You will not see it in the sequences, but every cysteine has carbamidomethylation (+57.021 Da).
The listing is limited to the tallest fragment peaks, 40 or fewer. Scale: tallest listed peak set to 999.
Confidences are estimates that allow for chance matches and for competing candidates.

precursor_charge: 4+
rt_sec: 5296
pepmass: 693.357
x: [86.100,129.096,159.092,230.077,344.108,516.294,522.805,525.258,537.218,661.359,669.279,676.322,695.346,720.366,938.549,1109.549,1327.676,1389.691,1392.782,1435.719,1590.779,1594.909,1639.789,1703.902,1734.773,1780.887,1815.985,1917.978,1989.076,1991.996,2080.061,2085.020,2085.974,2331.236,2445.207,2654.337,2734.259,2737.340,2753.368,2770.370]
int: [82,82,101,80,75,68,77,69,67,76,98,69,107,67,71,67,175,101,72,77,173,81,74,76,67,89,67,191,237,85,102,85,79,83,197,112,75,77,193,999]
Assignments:
* 2770.370 = parent
* 1989.076 = y17
* 2445.207 = y21
* 1917.978 = y16
* 1590.779 = y13
* 159.092 = imm W
* 669.279 = b6
* 2085.020 = y18-NH3
* 1991.996 = b18-H2O
* 2331.236 = y20
* 1435.719 = y12-H2O
* 1703.902 = y14
* 1734.773 = b16
* 537.218 = b5-H2O
Proposed peptide: DPLNDNIATLLHQSSDKFVSELWK
Estimated probability: 70%
Precursor neutral mass: 2769.399 Da

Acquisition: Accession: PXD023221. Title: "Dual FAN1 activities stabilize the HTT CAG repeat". Sample: Homo sapiens. The study asks how FAN1 interacts with the mismatch repair protein MLH1 to stabilize the HTT CAG repeat in Huntington's disease models. Crosslinking immunoprecipitation mass spectrometry was done on Myc-FAN1 pulled down from HEK293T cells overexpressing it, and on endogenous FAN1 pulled down from Huntington's disease lymphoblastoid cells, to map contact sites between FAN1, MLH1 and PMS2. Conditions of this sample: strain: lymphoblastoid cell line; material: cell lysate immunoprecipitate; genotype: endogenous FAN1; health: Huntington's disease; treatment: pull-down with anti-FAN1 antibody; extract: on-bead BS3 crosslinked tryptic peptides, SCX fractionated. The proteins had been digested by trypsin. Source instrument: SYNAPT G2-Si.